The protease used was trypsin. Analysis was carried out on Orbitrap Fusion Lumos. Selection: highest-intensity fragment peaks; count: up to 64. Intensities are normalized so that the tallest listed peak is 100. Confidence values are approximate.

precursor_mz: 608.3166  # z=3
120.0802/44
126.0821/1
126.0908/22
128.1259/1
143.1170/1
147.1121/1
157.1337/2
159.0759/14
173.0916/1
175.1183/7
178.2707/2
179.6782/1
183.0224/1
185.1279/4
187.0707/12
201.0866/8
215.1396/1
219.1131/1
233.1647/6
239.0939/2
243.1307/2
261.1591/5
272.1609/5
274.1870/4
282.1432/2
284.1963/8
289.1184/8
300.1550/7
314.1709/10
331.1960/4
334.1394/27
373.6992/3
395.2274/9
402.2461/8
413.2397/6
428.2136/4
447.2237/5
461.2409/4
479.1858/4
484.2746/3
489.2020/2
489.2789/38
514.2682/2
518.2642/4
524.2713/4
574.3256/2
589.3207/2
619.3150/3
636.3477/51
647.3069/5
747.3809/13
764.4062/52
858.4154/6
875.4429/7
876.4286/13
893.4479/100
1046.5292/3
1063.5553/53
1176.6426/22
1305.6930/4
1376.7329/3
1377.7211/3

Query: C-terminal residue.
Residue: arginine (R).

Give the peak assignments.
120.08,F immonium
126.09,K(ac)-NH3 immonium
143.12,K(ac) immonium
157.13,internal-LA-CO
159.08,a2
173.09,internal-AE-CO
175.12,y1
185.13,internal-LA
187.07,b2
201.09,internal-AE
219.11,internal-AF
233.16,internal-FL-CO
261.16,internal-FL
272.16,internal-K(ac)E-CO
274.19,y2
282.14,internal-K(ac)E-H2O
284.20,internal-LK(ac)
300.16,internal-K(ac)E
314.17,internal-LAE
334.14,b3
373.70,y6-H2O^2+
395.23,internal-ELK(ac)-H2O
402.25,y3
413.24,internal-ELK(ac)
428.21,internal-K(ac)EQ
447.22,b4
461.24,internal-FLAE
484.27,internal-AELK(ac)
489.28,y4
518.26,b5
619.32,y5-NH3
636.35,y5
647.31,b6
747.38,y6-NH3
764.41,y6
875.44,y7-H2O
876.43,y7-NH3
893.45,y7
1046.53,y8-NH3
1063.56,y8
1176.64,y9
1305.69,y10
1376.73,y11

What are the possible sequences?
DAFLAELK(ac)EQFSQVR (confidence 0.90)

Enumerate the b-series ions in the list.
b2, b3, b4, b5 and b6.

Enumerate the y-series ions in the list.
y1, y2, y3, y4, y5, y6, y7, y8, y9, y10 and y11.

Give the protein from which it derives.
Putative aldehyde dehydrogenase (SAV2122, Q99SD6), residues 293 to 307.